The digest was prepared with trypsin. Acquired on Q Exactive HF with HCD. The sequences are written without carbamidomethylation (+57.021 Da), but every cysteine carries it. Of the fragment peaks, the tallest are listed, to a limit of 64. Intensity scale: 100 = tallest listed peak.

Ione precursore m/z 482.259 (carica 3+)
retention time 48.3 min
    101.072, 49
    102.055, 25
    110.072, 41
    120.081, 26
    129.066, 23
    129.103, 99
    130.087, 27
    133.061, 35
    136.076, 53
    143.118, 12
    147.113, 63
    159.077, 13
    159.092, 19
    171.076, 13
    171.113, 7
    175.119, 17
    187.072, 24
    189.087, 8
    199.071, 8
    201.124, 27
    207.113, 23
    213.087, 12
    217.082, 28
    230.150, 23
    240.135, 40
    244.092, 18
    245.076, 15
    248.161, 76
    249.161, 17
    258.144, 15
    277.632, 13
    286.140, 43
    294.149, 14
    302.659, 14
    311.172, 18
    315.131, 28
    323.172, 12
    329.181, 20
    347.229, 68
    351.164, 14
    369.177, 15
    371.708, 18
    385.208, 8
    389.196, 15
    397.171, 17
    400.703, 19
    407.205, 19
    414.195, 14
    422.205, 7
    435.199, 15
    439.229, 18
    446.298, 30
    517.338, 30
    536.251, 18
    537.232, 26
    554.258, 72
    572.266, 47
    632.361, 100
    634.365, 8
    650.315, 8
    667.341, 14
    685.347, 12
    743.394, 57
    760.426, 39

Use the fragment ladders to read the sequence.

In neutral form, the 3+ precursor at m/z 482.259 has a mass of 1443.755 Da.

Series: y; read from: C-terminus; start: water plus a proton (19.018):
y1 147.113: +128.095 = K
y2 248.161: +101.048 = T
y3 347.229: +99.068 = V
y4 446.298: +99.069 = V
y5 517.338: +71.040 = A
y6 632.361: +115.023 = D
y7 760.426: +128.065 = Q
Subtracting the last y ion from MH+: 684.34 = residues not identified by this step

The b ladder begins at 1.007 (a proton) and is read from the N-terminus:
b2 258.144: +257.137 = a gap that fits E + K, or R + T (order open)
b3 329.181: +71.037 = A
b5 572.266: +243.085 = a gap that fits D + Q, or E + N, or G + W (order open)
b6 685.347: +113.081 = L/I

These steps get as far as [257.137 Da]A[243.085 Da]LQDAVVTK, leaving the gaps open. L = Leu or Ile.

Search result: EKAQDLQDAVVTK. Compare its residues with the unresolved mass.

EK weighs 257.138, for the gap of 257.137.
QD weighs 243.086, for the gap of 243.085.
Total: 1443.757 Da calculated, 1443.755 Da from the precursor.

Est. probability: 99%
Identified fragments: 147.113 y_1 | 248.161 y_2 | 347.229 y_3 | 446.298 y_4 | 517.338 y_5 | 632.361 y_6 | 760.426 y_7 | 258.144 b_2 | 329.181 b_3 | 572.266 b_5 | 685.347 b_6 | 407.205 b_7^2 | 129.103 y_1-H2O | 130.087 y_1-NH3 | 743.394 y_7-NH3 | 371.708 y_7-H2O^2 | 240.135 b_2-H2O | 311.172 b_3-H2O | 439.229 b_4-H2O | 554.258 b_5-H2O | 277.632 b_5-H2O^2 | 667.341 b_6-H2O | 102.055 a_1 | 230.150 a_2 | 143.118 internal AV-CO | 159.077 internal DA-CO | 171.113 internal AV | 187.072 internal DA | 201.124 internal VT | 244.092 internal QD | 286.140 internal DAV | 315.131 internal AQD | 385.208 internal DAVV | 414.195 internal QDAV | 101.072 Imm-Q